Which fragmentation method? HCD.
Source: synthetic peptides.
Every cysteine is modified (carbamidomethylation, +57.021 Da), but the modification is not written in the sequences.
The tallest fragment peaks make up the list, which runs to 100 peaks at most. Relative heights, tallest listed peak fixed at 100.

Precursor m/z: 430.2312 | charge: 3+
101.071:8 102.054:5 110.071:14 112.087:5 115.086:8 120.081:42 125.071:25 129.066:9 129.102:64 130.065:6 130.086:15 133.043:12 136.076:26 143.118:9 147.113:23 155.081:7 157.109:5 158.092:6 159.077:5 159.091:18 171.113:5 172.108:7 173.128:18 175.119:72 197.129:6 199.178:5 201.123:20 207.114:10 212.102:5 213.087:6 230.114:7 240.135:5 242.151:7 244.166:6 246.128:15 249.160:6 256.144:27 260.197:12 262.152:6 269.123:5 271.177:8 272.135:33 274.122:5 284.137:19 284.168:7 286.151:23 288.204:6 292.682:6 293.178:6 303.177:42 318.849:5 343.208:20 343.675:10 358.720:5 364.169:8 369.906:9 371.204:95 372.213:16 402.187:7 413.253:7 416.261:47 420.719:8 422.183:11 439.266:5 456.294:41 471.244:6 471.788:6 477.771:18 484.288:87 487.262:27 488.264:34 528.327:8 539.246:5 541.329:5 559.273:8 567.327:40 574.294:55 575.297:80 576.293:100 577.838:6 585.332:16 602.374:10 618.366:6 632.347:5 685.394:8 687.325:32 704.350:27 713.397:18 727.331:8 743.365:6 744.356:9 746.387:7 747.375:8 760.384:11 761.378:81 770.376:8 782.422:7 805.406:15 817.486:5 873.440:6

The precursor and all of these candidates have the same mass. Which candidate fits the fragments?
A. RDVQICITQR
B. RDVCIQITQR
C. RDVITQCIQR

Answer: C
The matched b and y ions number 4 for A, 4 for B and 11 for C.

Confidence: 0.99
Fragment annotation: 175.119 y1; 303.177 y2; 416.261 y3; 576.293 y4; 704.350 y5; 805.406 y6; 272.135 b2; 371.204 b3; 484.288 b4; 585.332 b5; 713.397 b6; 157.109 y1-H2O; 158.092 y1-NH3; 286.151 y2-NH3; 687.325 y5-NH3; 567.327 b5-H2O; 284.168 b5-H2O 2+; 343.208 a3; 456.294 a4; 685.394 a6; 101.071 Q immonium; 112.087 R-NH3 immonium; 133.043 C(cam) immonium